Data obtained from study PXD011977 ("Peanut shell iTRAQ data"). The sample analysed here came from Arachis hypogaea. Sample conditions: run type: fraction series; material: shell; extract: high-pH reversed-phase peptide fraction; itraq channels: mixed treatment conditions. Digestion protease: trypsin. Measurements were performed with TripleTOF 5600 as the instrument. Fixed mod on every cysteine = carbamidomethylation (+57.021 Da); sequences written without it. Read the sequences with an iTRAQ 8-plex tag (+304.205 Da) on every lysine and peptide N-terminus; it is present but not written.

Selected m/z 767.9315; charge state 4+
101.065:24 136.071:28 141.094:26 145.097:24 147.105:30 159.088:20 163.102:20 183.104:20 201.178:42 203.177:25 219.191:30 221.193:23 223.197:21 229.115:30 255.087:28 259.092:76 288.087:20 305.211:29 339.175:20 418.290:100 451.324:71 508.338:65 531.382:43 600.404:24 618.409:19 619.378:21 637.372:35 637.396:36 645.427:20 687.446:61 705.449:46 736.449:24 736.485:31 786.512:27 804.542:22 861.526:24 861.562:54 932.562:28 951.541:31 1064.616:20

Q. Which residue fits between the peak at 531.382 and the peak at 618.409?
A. That is a gap of 87.027, so it matches serine (S) (residue mass 87.032).

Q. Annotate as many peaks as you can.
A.
305.211: cleaved tag
418.290: b(1)
451.324: y(1)
508.338: y(2)
531.382: b(2)
600.404: b(3)-H2O
618.409: b(3)
619.378: y(3)-H2O
637.372: y(3)
637.396: y(9)-NH3²⁺
687.446: b(4)-H2O
705.449: b(4)
736.449: y(4)
786.512: b(5)-H2O
861.526: b(6)
932.562: b(7)
951.541: y(6)
1064.616: y(7)

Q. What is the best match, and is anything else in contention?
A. {"ILSSVGAEADDGMIDLLLSQVEGK": 0.99}

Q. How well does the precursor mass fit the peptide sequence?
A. By calculation the m/z is 767.9216, which means an error of +12.9 ppm.

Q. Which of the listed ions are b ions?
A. b1, b2, b3, b4, b6 and b7.

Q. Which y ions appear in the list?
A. y1, y2, y3, y4, y6 and y7.